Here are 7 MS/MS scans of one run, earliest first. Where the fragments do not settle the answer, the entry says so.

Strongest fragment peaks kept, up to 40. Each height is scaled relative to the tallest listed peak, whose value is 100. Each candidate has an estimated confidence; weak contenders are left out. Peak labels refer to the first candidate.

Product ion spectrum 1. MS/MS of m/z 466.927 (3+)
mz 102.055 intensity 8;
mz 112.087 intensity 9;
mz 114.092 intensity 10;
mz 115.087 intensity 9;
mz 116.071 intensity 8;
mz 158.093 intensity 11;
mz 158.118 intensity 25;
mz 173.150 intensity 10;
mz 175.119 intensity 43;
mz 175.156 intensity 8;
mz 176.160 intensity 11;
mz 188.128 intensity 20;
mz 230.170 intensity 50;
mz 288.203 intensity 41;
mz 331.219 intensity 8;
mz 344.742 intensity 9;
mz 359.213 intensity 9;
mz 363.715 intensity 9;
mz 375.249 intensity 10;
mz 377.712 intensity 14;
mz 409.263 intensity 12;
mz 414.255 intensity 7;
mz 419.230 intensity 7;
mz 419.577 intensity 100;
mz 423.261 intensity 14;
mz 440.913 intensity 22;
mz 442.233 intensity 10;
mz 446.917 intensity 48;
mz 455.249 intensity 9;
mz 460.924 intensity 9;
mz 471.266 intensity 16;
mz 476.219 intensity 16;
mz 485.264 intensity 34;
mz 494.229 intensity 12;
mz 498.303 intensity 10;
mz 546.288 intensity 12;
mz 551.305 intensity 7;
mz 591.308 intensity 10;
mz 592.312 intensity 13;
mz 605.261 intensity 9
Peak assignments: 175.119 (y1); 288.203 (y2); 377.712 (b2++); 442.233 (b3++); 158.093 (y1-NH3); 498.303 (y4-H2O); 460.924 (parent-H2O+++); 102.055 (imm(E)); 112.087 (imm(R-NH3)); 230.170 (intact tag)
Putative peptide: (+229.16)-EK(+229.16)EEVIR, carrying a calcium ion in place of two protons (+37.947 Da) at an undetermined site
P(correct): 90%
Alternative assignments: none
Protein match: Titin (Ttn, A2ASS6)

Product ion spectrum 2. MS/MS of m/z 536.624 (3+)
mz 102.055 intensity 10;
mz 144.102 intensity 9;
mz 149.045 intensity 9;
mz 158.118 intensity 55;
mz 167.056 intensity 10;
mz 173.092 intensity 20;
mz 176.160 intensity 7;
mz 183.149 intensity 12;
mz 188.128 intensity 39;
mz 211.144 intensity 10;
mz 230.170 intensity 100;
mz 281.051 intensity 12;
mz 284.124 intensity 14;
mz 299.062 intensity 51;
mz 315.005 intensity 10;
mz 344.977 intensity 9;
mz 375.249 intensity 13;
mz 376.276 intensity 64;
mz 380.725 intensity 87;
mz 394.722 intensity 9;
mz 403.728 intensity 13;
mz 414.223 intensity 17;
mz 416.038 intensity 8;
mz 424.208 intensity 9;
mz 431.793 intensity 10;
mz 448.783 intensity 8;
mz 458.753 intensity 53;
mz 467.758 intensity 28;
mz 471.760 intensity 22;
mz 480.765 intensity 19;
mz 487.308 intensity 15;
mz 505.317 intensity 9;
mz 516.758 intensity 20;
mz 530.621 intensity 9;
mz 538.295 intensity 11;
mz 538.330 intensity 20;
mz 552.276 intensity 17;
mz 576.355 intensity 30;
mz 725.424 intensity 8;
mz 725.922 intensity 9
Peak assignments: 376.276 (y1); 505.317 (y2); 576.355 (y3); 516.758 (b4++); 552.276 (b5++); 487.308 (y2-H2O); 530.621 (parent-H2O+++); 102.055 (imm(E)); 230.170 (intact tag)
Putative peptide: (+229.16)-YK(+229.16)EDAEK(+229.16) with a calcium ion in place of two protons (+37.947 Da); the site is not settled
P(correct): 90%
Alternative assignments: none

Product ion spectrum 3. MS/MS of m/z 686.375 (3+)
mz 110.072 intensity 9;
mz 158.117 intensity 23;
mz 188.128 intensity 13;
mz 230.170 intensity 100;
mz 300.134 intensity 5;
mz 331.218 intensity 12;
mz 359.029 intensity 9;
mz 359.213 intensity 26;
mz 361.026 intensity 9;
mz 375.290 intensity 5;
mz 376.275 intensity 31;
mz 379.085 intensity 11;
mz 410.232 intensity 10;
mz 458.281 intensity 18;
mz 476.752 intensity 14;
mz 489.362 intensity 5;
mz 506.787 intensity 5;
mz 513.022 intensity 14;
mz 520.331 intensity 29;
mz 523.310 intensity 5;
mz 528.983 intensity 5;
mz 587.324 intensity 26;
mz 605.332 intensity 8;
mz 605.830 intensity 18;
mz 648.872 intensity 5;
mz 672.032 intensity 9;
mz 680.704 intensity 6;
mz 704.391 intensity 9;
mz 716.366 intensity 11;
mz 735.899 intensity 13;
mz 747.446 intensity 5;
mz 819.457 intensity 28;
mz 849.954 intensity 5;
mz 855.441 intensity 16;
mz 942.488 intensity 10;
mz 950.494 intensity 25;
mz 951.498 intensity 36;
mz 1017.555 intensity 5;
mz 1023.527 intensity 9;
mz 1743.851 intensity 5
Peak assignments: 376.275 (y1); 520.331 (y3); 819.457 (y5); 410.232 (y5++); 1017.555 (y7); 735.899 (y11++); 849.954 (y13++); 359.213 (b1); 458.281 (b2); 587.324 (b3); 716.366 (b4); 704.391 (y4-H2O); 855.441 (b5-NH3); 476.752 (b6-NH3++); 1023.527 (b7-NH3); 331.218 (a1); 680.704 (parent-NH3+++); 300.134 (int. PW(+15.99)); 230.170 (intact tag)
Putative peptide: (+229.16)-EVEERPAPTPW(+15.99)GSK(+229.16)
P(correct): 65%
Alternative assignments: (+229.16)-EVEERPAPTP(+15.99)WGSK(+229.16) [10%]; none of these [25%]
Same sequence; the site is what is uncertain.

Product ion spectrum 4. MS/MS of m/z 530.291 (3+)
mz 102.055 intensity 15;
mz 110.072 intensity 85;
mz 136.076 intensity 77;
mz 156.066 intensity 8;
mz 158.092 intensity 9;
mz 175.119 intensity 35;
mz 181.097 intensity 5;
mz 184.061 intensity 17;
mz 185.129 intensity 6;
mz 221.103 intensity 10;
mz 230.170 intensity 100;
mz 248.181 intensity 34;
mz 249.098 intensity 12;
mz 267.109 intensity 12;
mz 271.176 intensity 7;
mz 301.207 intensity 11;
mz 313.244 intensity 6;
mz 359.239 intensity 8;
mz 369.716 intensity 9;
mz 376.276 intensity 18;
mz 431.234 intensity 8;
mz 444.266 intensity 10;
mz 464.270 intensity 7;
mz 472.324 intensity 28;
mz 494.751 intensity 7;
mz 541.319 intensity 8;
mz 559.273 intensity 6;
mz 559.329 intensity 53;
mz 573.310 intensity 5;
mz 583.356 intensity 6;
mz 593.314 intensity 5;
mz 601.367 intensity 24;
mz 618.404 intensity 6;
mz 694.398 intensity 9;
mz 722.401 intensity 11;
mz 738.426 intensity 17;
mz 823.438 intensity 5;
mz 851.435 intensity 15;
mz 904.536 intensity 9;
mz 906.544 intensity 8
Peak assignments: 175.119 (y1); 359.239 (y3); 472.324 (y4); 601.367 (y5); 738.426 (y6); 369.716 (y6++); 559.329 (b2); 851.435 (b4); 494.751 (b5++); 559.273 (b6++); 158.092 (y1-NH3); 271.176 (y2-NH3); 583.356 (y5-H2O); 541.319 (b2-H2O); 694.398 (a3); 823.438 (a4); 185.129 (int. LA); 249.098 (int. EH-H2O); 267.109 (int. EH); 102.055 (imm(E)); 110.072 (imm(H)); 136.076 (imm(Y)); 230.170 (intact tag)
Putative peptide: (+229.16)-TK(+100.02)YEHELALR
P(correct): 75%
Alternative assignments: none of these [25%]

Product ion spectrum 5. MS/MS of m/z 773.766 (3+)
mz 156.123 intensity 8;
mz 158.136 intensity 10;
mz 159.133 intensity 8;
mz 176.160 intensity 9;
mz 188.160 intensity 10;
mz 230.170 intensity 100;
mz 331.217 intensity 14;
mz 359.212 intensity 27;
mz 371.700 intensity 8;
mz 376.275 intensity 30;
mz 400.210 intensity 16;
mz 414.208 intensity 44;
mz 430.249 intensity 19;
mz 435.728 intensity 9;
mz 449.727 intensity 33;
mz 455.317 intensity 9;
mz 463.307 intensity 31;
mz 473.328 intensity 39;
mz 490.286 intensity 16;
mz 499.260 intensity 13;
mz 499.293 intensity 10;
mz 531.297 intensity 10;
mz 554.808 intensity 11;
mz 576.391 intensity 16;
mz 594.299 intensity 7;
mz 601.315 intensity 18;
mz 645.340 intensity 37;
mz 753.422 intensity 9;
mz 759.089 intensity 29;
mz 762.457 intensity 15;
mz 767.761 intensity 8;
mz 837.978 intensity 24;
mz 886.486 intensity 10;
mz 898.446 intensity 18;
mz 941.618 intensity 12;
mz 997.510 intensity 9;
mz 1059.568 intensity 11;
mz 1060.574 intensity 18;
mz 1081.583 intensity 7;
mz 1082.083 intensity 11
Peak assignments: 376.275 (y1); 473.328 (y2); 837.978 (y10++); 359.212 (b1); 430.249 (b2); 531.297 (b3); 645.340 (b4); 455.317 (y2-H2O); 941.618 (y4-H2O); 554.808 (y5-H2O++); 886.486 (y11-NH3++); 331.217 (a1); 767.761 (parent-H2O+++); 230.170 (intact tag)
Putative peptide: (+229.16)-EATNPPIIQEEK(+229.16)PK(+229.16) + a calcium ion in place of two protons (+37.947 Da) (site open)
P(correct): 40%
Alternative assignments: none of these [60%]

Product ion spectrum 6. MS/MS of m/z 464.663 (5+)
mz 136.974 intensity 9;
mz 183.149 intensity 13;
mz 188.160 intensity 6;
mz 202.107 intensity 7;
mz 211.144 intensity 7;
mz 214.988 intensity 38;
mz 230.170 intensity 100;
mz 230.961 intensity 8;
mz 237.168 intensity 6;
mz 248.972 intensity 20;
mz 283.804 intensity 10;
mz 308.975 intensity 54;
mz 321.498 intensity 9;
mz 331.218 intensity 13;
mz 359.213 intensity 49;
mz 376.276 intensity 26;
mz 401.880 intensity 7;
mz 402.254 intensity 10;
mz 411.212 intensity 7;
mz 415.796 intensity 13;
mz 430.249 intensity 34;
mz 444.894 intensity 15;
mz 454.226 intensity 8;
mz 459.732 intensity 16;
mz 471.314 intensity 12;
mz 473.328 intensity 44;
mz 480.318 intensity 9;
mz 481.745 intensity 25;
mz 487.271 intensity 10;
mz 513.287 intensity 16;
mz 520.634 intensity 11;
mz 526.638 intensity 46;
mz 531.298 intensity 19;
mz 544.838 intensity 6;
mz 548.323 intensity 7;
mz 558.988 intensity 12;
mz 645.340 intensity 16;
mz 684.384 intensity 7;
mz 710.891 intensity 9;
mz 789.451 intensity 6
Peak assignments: 376.276 (y1); 473.328 (y2); 237.168 (y2++); 415.796 (y3++); 480.318 (y4++); 684.384 (y7++); 789.451 (y9++); 526.638 (y9+++); 558.988 (y10+++); 359.213 (b1); 430.249 (b2); 531.298 (b3); 645.340 (b4); 471.314 (y4-H2O++); 513.287 (b3-H2O); 331.218 (a1); 402.254 (a2); 183.149 (int. PI-CO); 211.144 (int. PI); 230.170 (intact tag)
Putative peptide: (+229.16)-EATNPPIIQEEK(+229.16)PK(+229.16) and a calcium ion in place of two protons (+37.947 Da), position not fixed by the fragments
P(correct): 90%
Alternative assignments: none
Protein match: Protein disulfide-isomerase A3 (Pdia3, P27773)

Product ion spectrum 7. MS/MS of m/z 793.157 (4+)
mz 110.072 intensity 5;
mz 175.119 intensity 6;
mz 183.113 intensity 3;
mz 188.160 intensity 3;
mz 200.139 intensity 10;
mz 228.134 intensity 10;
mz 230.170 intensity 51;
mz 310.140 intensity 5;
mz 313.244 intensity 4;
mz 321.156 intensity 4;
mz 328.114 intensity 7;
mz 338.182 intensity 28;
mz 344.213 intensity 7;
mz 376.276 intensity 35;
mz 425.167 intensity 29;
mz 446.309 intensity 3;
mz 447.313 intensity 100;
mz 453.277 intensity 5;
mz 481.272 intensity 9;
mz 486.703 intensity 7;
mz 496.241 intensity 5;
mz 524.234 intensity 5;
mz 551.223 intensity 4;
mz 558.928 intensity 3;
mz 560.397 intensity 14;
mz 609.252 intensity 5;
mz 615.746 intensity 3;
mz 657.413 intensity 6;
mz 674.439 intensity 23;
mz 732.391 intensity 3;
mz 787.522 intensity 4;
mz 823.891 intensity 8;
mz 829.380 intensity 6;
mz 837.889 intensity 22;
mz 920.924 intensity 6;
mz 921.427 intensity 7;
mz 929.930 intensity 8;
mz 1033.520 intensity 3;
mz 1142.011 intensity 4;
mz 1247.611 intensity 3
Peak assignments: 376.276 (y1); 447.313 (y2); 560.397 (y3); 674.439 (y4); 787.522 (y5); 344.213 (b1); 481.272 (b2); 321.156 (b3++); 486.703 (b6++); 551.223 (b7++); 615.746 (b8++); 837.889 (b10++); 558.928 (b10+++); 929.930 (b12++); 1142.011 (b16++); 657.413 (y4-NH3); 829.380 (b10-NH3++); 920.924 (b12-H2O++); 921.427 (b12-NH3++); 453.277 (a2); 200.139 (int. LN-CO); 228.134 (int. LN); 310.140 (int. PPD); 328.114 (int. PDD); 425.167 (int. PPDD); 524.234 (int. PPDDV); 609.252 (int. PSPPDD); 110.072 (imm(H)); 230.170 (intact tag)
Putative peptide: (+229.16)-NHC(+57.02)C(+57.02)NGEESK(+229.16)PSPPDDVLNIAK(+229.16) isolated at M+1
P(correct): 99%
Alternative assignments: none
Share of listed intensity explained: 85%
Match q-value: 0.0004
Protein match: Pericentrin (Pcnt, P48725)

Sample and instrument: The sample analysed here came from Mus musculus. The sample: strain: C57BL/6 background; material: tibialis anterior muscle; health: mixed: healthy and Duchenne muscular dystrophy models; multiplexed genotypes: wild type, mdx, mdx52 (3 mice each); fraction: IEF fraction 66. Digested with trypsin. Acquisition details: instrument Q Exactive, fragmentation HCD.